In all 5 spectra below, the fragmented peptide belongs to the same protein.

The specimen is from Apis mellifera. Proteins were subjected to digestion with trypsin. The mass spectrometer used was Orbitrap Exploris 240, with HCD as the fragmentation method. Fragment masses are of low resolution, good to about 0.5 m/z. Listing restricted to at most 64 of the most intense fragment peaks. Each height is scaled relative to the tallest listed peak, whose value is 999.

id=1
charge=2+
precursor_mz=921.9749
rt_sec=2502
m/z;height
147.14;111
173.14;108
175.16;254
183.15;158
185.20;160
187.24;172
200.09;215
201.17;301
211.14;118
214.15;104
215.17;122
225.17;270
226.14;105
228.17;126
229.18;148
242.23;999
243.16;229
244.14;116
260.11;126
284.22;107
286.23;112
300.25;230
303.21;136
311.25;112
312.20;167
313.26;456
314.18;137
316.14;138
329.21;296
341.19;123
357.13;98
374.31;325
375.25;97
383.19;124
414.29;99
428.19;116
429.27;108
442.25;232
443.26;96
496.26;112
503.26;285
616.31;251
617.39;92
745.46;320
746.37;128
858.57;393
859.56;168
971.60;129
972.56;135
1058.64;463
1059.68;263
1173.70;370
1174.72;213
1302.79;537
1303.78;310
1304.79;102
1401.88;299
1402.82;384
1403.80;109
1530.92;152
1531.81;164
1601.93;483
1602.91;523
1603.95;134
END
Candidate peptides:
1. IQAEVEDSIIELEAQR (high)
Ions assigned:
175.16 → y1
303.21 → y2
374.31 → y3
503.26 → y4
616.31 → y5
745.46 → y6
858.57 → y7
971.60 → y8
1058.64 → y9
1173.70 → y10
1302.79 → y11
1401.88 → y12
1530.92 → y13
1601.93 → y14
242.23 → b2
313.26 → b3
442.25 → b4
286.23 → y2-NH3
225.17 → b2-NH3
214.15 → a2
414.29 → a4
375.25 → y3 iso1
443.26 → b4 iso1
617.39 → y5 iso1
746.37 → y6 iso1
859.56 → y7 iso1
1059.68 → y9 iso1
1174.72 → y10 iso1
1303.78 → y11 iso1
1531.81 → y13 iso1
1602.91 → y14 iso1

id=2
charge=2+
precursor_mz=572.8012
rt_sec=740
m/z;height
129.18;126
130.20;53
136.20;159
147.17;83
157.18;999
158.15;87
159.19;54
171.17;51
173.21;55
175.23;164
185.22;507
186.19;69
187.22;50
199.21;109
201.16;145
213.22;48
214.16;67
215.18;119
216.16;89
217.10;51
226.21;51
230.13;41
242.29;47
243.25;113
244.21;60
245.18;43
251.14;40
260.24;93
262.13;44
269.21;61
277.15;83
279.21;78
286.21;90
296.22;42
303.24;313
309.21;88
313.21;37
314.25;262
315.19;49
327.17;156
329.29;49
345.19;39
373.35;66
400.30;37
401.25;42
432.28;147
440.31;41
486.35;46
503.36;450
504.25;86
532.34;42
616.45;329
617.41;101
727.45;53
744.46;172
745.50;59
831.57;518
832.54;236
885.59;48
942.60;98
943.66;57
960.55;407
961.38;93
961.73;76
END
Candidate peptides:
1. ALESQLAEQR (high)
Ions assigned:
175.23 → y1
303.24 → y2
432.28 → y3
503.36 → y4
616.45 → y5
744.46 → y6
831.57 → y7
960.55 → y8
185.22 → b2
314.25 → b3
401.25 → b4
486.35 → y4-NH3
727.45 → y6-NH3
296.22 → b3-H2O
157.18 → a2
373.35 → a4
286.21 → a3 or y2-NH3
942.60 → a9 or y8-H2O
504.25 → y4 iso1
617.41 → y5 iso1
745.50 → y6 iso1
832.54 → y7 iso1
961.38 → y8 iso1

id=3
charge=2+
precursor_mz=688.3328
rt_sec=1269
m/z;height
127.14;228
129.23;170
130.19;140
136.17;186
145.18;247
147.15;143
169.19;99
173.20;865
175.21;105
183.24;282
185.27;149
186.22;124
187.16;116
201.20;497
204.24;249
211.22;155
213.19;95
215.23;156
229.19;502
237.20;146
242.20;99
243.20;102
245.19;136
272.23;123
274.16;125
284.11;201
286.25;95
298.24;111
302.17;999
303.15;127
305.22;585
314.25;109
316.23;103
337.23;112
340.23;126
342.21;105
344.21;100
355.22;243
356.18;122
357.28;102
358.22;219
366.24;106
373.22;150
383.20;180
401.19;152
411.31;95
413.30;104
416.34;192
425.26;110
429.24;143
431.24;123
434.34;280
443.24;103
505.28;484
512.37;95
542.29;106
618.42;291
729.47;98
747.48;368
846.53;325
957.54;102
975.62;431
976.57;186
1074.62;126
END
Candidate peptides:
1. GDEVEVEIAETGK (high)
Ions assigned:
147.15 → y1
204.24 → y2
305.22 → y3
434.34 → y4
505.28 → y5
618.42 → y6
747.48 → y7
846.53 → y8
975.62 → y9
1074.62 → y10
173.20 → b2
302.17 → b3
401.19 → b4
129.23 → y1-H2O
416.34 → y4-H2O
729.47 → y7-H2O
957.54 → y9-H2O
284.11 → b3-H2O
383.20 → b4-H2O
512.37 → b5-H2O
145.18 → a2
274.16 → a3
373.22 → a4
976.57 → y9 iso1

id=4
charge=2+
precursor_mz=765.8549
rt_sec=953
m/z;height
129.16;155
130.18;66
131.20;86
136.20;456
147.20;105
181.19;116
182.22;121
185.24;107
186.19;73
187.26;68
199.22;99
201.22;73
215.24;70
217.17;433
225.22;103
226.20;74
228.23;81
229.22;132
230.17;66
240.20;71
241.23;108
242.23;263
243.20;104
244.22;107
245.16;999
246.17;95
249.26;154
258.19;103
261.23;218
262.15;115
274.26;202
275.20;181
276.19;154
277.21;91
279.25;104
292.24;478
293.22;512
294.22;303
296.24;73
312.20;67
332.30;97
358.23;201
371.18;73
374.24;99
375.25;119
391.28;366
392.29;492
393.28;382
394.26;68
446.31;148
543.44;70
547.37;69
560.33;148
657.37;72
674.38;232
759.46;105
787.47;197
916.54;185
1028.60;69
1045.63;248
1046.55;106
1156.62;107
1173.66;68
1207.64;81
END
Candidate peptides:
1. DELQEELNNNANK (high)
Ions assigned:
147.20 → y1
261.23 → y2
332.30 → y3
446.31 → y4
560.33 → y5
674.38 → y6
787.47 → y7
916.54 → y8
1045.63 → y9
1173.66 → y10
245.16 → b2
358.23 → b3
129.16 → y1-H2O
244.22 → y2-NH3
657.37 → y6-NH3
1028.60 → y9-NH3
1156.62 → y10-NH3
217.17 → a2
1046.55 → y9 iso1

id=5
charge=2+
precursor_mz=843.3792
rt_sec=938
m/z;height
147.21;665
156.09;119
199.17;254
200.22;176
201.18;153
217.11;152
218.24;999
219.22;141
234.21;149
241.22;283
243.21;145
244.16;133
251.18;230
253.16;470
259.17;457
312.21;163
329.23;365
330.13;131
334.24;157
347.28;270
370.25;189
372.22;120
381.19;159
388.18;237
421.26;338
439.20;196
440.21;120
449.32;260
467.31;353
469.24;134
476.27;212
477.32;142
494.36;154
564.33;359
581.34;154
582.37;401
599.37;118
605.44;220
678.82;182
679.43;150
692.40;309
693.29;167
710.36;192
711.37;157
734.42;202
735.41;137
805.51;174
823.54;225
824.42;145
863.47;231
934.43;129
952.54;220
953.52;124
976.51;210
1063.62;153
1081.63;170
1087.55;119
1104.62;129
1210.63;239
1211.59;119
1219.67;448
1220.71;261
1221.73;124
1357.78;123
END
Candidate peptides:
1. ESLHDQLEEEEEAK (high)
Ions assigned:
147.21 → y1
218.24 → y2
347.28 → y3
476.27 → y4
605.44 → y5
734.42 → y6
863.47 → y7
976.51 → y8
1104.62 → y9
1219.67 → y10
678.82 → y11^2
217.11 → b2
467.31 → b4
582.37 → b5
710.36 → b6
823.54 → b7
952.54 → b8
1081.63 → b9
1210.63 → b10
1087.55 → y9-NH3
199.17 → b2-H2O
312.21 → b3-H2O
449.32 → b4-H2O
564.33 → b5-H2O
692.40 → b6-H2O
805.51 → b7-H2O
934.43 → b8-H2O
1063.62 → b9-H2O
824.42 → b7 iso1
953.52 → b8 iso1
1211.59 → b10 iso1
1220.71 → y10 iso1

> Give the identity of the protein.
Myosin heavy chain, non-muscle isoform X1 (412092, A0A7M7GY82).